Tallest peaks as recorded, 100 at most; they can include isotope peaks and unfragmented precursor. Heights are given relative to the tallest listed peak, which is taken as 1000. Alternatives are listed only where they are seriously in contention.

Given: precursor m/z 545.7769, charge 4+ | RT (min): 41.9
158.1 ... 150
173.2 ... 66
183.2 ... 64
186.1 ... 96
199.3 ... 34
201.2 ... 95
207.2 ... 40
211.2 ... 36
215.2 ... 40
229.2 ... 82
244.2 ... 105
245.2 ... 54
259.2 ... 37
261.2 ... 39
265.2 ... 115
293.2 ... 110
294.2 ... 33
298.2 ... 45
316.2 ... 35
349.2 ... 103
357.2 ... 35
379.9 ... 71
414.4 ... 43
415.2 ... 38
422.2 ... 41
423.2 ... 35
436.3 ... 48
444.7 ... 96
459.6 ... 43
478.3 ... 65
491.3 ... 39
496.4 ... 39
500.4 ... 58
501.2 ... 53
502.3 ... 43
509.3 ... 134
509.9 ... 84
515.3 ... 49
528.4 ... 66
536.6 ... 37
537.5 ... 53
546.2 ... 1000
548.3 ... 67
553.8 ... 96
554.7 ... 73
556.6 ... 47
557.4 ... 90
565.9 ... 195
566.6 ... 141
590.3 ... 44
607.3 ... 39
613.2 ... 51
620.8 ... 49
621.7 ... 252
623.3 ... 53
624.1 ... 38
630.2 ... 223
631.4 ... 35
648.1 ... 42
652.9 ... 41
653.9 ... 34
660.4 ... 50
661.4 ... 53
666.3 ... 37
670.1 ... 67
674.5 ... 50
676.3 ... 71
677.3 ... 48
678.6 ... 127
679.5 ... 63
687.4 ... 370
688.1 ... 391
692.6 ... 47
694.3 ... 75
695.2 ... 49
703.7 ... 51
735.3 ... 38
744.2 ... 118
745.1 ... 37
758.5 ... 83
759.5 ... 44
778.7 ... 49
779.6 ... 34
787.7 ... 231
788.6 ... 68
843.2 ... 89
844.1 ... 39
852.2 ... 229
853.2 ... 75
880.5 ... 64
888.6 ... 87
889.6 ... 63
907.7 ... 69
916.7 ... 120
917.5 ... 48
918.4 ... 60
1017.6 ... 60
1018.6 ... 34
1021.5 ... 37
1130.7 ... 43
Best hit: NAYEESLDQLETLKRENK, near certain
Modifications: none
Elemental formula: C92H150N26O35
Matched intensity: 33%
Measured neutral mass: 2179.078 Da
Stretches of unproven order: N1-A2, T12-L13, K14-E16, N17-K18
Fragment assignments:
158.1 → a2
186.1 → b2
244.2 → y2-NH3
261.2 → y2
349.2 → b3
478.3 → b4
509.3 → y8(2+)
565.9 → y9(2+)
607.3 → b5
630.2 → y10(2+)
674.5 → y5
676.3 → b6-H2O
678.6 → y11-H2O(2+) or b17(3+)
687.4 → y11(2+)
694.3 → b6
744.2 → y12(2+)
787.7 → y13(2+)
852.2 → y14(2+)
888.6 → y7
889.6 → y7 isotope
916.7 → y15(2+)
1017.6 → y8
1018.6 → y8 isotope
1130.7 → y9

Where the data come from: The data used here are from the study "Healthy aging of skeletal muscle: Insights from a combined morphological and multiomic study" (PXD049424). Organism of origin: Homo sapiens. Sample conditions: material: skeletal muscle biopsy; clinical group: healthy (no neuromuscular disorder); extract: whole tissue protein lysate, tryptic digest. Digest: trypsin. MS instrument: Orbitrap Fusion Lumos | fragmentation: HCD. The fragment scans are low resolution (about ±0.5 m/z).